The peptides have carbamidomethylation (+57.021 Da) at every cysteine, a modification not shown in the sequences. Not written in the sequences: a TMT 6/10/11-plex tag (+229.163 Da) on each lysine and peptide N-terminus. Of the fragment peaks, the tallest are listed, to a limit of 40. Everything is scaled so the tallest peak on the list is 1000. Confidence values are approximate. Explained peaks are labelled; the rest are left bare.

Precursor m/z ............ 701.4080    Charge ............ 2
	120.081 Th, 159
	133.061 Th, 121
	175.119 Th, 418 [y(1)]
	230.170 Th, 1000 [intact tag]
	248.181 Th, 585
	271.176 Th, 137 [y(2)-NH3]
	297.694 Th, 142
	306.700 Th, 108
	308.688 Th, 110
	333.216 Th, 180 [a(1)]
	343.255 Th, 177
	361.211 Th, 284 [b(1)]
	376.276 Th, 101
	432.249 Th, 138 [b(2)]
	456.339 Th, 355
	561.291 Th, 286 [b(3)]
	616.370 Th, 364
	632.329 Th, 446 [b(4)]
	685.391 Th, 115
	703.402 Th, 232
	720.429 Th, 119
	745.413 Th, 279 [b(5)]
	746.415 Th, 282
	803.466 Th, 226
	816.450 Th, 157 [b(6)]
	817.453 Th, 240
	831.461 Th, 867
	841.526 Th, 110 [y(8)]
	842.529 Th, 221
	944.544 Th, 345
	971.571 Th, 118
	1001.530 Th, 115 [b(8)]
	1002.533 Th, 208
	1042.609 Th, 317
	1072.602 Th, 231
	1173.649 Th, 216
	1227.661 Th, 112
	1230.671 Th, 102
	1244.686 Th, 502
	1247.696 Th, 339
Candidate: MAEAIAQGLIR (prob. 99%)
PTMs: only the fixed ones
Elemental formula: C58[13C]4H109N16[15N]O17S
Calculated mass: 1400.8013 Da
Matched intensity: 34%
Bond coverage: 8 of 10
Protein match: Pyrroline-5-carboxylate reductase 3 (Pycr3, Q5PQJ6)
Protein's organism: Rattus norvegicus
Precursor neutral mass: 1400.801 Da

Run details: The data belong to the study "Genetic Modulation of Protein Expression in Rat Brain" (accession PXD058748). Derived from Rattus norvegicus. Sample conditions: material: whole brain. Proteins were subjected to digestion with trypsin. Instrument used: Orbitrap Fusion. Fragmentation used: HCD.